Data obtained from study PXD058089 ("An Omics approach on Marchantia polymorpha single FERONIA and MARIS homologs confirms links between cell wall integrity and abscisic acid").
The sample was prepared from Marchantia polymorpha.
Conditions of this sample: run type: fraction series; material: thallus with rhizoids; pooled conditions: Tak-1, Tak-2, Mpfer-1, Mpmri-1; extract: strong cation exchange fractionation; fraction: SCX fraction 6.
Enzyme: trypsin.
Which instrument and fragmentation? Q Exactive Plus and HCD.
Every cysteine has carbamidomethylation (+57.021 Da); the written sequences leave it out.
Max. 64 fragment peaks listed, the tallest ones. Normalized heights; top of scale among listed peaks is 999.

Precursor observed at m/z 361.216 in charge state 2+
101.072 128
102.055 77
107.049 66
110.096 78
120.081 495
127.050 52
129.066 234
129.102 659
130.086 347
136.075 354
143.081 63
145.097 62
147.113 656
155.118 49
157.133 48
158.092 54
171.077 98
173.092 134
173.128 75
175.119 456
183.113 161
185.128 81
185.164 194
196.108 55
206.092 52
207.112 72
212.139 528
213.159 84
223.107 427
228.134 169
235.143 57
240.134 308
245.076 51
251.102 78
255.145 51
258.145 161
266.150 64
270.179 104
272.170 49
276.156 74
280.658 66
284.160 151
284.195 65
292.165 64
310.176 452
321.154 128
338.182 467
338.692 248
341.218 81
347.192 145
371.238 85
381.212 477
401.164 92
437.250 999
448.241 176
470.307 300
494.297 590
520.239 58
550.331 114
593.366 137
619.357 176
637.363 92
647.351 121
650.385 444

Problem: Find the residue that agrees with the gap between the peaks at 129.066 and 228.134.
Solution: The peaks are 99.068 apart, matching valine (V) with residue mass 99.068.

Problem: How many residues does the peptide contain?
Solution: Length: 7 residues.

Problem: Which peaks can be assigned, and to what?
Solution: 147.11: y1; 310.18: y2; 381.21: y3; 494.30: y4; 593.37: y5; 650.39: y6; 129.07: b2; 228.13: b3; 341.22: b4; 129.10: y1-H2O; 130.09: y1-NH3; 292.17: y2-H2O; 101.07: a2; 270.18: GVI internal; 284.20: VIA internal; 136.08: Imm-Y

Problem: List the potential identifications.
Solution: AGVIAYK (confidence 99%)